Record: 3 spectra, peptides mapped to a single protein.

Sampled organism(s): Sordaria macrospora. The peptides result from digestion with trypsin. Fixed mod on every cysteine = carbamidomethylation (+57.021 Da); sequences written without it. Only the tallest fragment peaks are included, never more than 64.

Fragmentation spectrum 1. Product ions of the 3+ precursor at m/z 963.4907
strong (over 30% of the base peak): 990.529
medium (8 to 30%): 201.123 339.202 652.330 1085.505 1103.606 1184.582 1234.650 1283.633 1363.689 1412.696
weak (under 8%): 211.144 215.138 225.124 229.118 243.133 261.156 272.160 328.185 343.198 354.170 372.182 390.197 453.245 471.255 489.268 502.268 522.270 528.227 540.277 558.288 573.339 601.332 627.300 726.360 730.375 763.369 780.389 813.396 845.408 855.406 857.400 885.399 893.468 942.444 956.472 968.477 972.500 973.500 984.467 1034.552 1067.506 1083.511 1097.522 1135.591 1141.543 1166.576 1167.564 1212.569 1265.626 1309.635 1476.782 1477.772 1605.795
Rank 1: TVAAGASPDSVEVVEIEMLPLQYVENK
Confidence in the match: 99%
Alternatives: none in contention
Fragment ions: {"201.123": "b2+", "211.144": "int. LP", "215.138": "int. EI-CO", "225.124": "int. EI-H2O", "229.118": "int. VE", "243.133": "int. EI", "261.156": "y2+", "272.160": "b3+", "328.185": "int. VEV", "339.202": "int. PLQ", "343.198": "b4+", "372.182": "y3-H2O+", "390.197": "y3+", "453.245": "b6-H2O+", "471.255": "b6+", "489.268": "y4+", "502.268": "int. PLQY", "528.227": "int. PDSVE", "540.277": "b7-H2O+", "558.288": "b7+", "601.332": "int. PLQYV", "627.300": "int. PDSVEV", "652.330": "y5+", "730.375": "y12-NH3++", "763.369": "y6-NH3+", "780.389": "y6+", "857.400": "b10+", "893.468": "y7+", "956.472": "b11+", "972.500": "y8-H2O+", "973.500": "y8-NH3+", "990.529": "y8+", "1067.506": "b12-H2O+", "1085.505": "b12+", "1103.606": "y9+", "1166.576": "b13-H2O+", "1184.582": "b13+", "1234.650": "y10+", "1265.626": "b14-H2O+", "1283.633": "b14+", "1363.689": "y11+", "1412.696": "b15+", "1476.782": "y12+", "1605.795": "y13+"}

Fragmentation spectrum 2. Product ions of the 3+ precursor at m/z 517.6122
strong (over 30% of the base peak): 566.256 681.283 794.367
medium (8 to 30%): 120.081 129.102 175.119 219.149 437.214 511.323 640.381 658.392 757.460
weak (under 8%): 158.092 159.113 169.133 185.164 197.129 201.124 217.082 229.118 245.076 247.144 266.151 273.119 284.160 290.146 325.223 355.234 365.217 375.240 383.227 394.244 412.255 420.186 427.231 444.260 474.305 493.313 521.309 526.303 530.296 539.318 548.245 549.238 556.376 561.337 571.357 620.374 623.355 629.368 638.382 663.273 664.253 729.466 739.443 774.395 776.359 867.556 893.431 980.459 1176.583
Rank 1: FVKPVSVIDEFDR
Confidence in the match: 99%
Alternatives: none in contention
Fragment ions: {"120.081": "imm. F", "158.092": "y1-NH3+", "169.133": "int. PV-CO", "175.119": "y1+", "197.129": "int. PV", "201.124": "int. ID-CO", "217.082": "int. DE-CO", "219.149": "a2+", "229.118": "int. ID", "245.076": "int. DE", "247.144": "b2+", "266.151": "int. PVS-H2O", "273.119": "y2-NH3+", "284.160": "int. PVS", "290.146": "y2+", "325.223": "int. VKP", "375.240": "b3+", "383.227": "int. PVSV", "412.255": "int. KPVS", "420.186": "y3-NH3+", "437.214": "y3+", "548.245": "y4-H2O+", "566.256": "y4+", "571.357": "b5+", "640.381": "b6-H2O+", "658.392": "b6+", "663.273": "y5-H2O+", "664.253": "y5-NH3+", "681.283": "y5+", "729.466": "a7+", "739.443": "b7-H2O+", "757.460": "b7+", "776.359": "y6-H2O+", "794.367": "y6+", "893.431": "y7+", "980.459": "y8+", "1176.583": "y10+"}

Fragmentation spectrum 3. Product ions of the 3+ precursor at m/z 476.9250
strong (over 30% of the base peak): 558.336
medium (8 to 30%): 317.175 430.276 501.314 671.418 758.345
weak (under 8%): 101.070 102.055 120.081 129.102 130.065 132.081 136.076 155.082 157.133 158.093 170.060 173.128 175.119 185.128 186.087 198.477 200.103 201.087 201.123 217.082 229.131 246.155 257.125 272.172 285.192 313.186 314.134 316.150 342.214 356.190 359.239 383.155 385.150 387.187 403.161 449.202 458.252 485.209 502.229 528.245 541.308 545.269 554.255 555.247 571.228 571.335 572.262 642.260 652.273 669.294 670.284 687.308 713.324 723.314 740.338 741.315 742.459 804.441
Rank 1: WSEVANAIGAAIAR
Confidence in the match: 99%
Alternatives: none in contention
Fragment ions: {"102.055": "imm. E", "157.133": "int. AI-CO", "158.093": "y1-NH3+", "175.119": "y1+", "185.128": "int. AI", "186.087": "int. AN", "200.103": "int. GAA", "217.082": "int. SE", "229.131": "y2-NH3+", "246.155": "y2+", "257.125": "int. ANA", "313.186": "int. AIGA", "316.150": "int. SEV", "342.214": "y3-NH3+", "356.190": "int. VANA", "359.239": "y3+", "385.150": "b3-H2O+", "387.187": "int. SEVA", "403.161": "b3+", "430.276": "y4+", "501.314": "y5+", "502.229": "b4+", "541.308": "y6-NH3+", "558.336": "y6+", "669.294": "b6-H2O+", "670.284": "b6-NH3+", "671.418": "y7+", "687.308": "b6+", "740.338": "b7-H2O+", "741.315": "b7-NH3+", "742.459": "y8+", "758.345": "b7+"}

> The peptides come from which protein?
Hydantoinase (SMACR_01476, A0A8S8ZRW5).

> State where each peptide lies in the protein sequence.
WSEVANAIGAAIAR (470-483), TVAAGASPDSVEVVEIEMLPLQYVENK (514-540), FVKPVSVIDEFDR (1036-1048).

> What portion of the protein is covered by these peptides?
54 of 1051 residues (5%).